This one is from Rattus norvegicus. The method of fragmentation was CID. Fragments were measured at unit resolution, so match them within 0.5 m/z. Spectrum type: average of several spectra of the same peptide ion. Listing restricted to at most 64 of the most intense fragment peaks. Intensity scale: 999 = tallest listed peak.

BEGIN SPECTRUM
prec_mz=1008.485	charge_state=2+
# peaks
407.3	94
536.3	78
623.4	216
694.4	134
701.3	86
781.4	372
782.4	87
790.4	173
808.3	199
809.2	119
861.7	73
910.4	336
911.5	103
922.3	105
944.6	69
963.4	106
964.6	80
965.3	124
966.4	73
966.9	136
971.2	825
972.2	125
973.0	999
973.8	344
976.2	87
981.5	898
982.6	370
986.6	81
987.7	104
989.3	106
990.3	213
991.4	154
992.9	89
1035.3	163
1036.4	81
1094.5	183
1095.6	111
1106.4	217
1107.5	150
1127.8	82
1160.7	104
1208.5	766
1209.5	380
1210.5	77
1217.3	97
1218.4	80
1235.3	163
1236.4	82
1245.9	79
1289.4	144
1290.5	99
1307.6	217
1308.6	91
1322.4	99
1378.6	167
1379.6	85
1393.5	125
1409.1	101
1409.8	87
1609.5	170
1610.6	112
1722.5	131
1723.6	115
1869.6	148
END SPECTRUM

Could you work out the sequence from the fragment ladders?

Precursor: m/z 1008.485; charge: 2+; neutral mass: 2014.955 Da.

The y series is read from the C-terminus and starts from water plus a proton (19.018):
y 407.3: +388.3 = an unassigned stretch
y 536.3: +129.0 = E
y 623.4: +87.1 = S
y 694.4: +71.0 = A
y 781.4: +87.0 = S
y 910.4: +129.0 = E
y 981.5: +71.1 = A
y 1094.5: +113.0 = L/I
y 1208.5: +114.0 = N
y 1307.6: +99.1 = V
y 1378.6: +71.0 = A
What remains between the final y ion and the whole peptide (MH+)? 637.4 = an unassigned stretch

From a start of one proton (1.007), the b ions read from the N-terminal end:
b 808.3: +807.3 = an unassigned stretch
b 922.3: +114.0 = N
b 1035.3: +113.0 = L/I
b 1106.4: +71.1 = A
b 1235.3: +128.9 = E
b 1322.4: +87.1 = S
b 1393.5: +71.1 = A
b 1609.5: +216.0 = a gap that may be C + L/I, or D + T, or E + S (this step gives no order)
b 1722.5: +113.0 = L/I
b 1869.6: +147.1 = F
Interval from the last b ion to the full peptide (MH+ less H2O): 128.4 = K/Q

Together the steps give (637.4 Da)AVNLAESASELF(K/Q), with each open stretch written as its mass. Read L as L or I.

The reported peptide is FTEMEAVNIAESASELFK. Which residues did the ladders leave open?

637.4: FTEME, 637.242 by calculation
Total: 2014.956 Da calculated, 2014.955 Da from the precursor.

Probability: 0.99
Fragment annotation: y3 = 407.3; y4 = 536.3; y5 = 623.4; y6 = 694.4; y7 = 781.4; y7 iso1 = 782.4; b7-H2O = 790.4; b7 = 808.3; b7 iso1 = 809.2; y8 = 910.4; y8 iso1 = 911.5; b8 = 922.3; y9-H2O = 963.4; y9-H2O iso1 = 964.6; y9 = 981.5; y9 iso1 = 982.6; b9 = 1035.3; b9 iso1 = 1036.4; y10 = 1094.5; y10 iso1 = 1095.6; b10 = 1106.4; b10 iso1 = 1107.5; y11 = 1208.5; y11 iso1 = 1209.5; b11 = 1235.3; b11 iso1 = 1236.4; y12 = 1307.6; y12 iso1 = 1308.6; b12 = 1322.4; y13 = 1378.6; y13 iso1 = 1379.6; b13 = 1393.5; b15 = 1609.5; b15 iso1 = 1610.6; b16 = 1722.5; b16 iso1 = 1723.6; b17 = 1869.6